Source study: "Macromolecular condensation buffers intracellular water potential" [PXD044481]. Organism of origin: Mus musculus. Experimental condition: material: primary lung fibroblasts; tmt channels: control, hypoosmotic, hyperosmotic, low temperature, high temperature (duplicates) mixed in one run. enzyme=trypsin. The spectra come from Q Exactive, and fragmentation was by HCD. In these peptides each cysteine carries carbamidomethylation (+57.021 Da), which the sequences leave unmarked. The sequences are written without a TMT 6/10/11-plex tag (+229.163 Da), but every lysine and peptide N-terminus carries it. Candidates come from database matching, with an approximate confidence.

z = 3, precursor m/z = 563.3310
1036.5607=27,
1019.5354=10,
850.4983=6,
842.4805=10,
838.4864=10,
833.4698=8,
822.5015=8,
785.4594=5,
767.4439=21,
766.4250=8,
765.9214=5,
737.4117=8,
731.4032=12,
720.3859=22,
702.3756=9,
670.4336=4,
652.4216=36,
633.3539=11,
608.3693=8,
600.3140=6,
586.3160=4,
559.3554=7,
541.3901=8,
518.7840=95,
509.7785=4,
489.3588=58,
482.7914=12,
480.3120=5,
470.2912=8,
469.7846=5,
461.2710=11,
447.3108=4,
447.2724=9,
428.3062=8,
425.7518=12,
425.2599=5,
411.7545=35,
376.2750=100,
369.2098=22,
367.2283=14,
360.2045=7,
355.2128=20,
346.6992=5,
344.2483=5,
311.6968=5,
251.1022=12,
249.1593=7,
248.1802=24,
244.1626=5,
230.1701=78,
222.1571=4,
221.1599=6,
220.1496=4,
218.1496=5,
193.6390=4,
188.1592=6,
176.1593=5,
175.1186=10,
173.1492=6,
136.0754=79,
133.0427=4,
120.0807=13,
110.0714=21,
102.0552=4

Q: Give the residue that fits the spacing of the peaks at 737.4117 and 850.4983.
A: The step is 113.0866; leucine or isoleucine (L/I) has residue mass 113.0841 and matches it.

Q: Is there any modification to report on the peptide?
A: None to report.

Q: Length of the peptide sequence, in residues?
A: Peptide length = 10 residues.

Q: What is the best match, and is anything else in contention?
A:
* RTYSLADYLK | 0.99

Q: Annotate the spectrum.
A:
- y1, 376.2750
- b7^2, 518.7840
- Imm-Y, 136.0754
- cleaved tag, 230.1701
- y2, 489.3588
- y3, 652.4216
- b7, 1036.5607
- b4^2, 369.2098
- b4-17, 720.3859
- y4, 767.4439
- int(YS), 251.1022
- b5^2, 425.7518
- b6^2, 461.2710
- b3-17, 633.3539
- b7-17, 1019.5354
- y5, 838.4864
- b2-17, 470.2912
- a5, 822.5015
- b4, 737.4117
- b5-17, 833.4698
- b4-18^2, 360.2045
- b8^2, 600.3140
- b5, 850.4983
- b2^2, 244.1626
- b7-18^2, 509.7785
- b1^2, 193.6390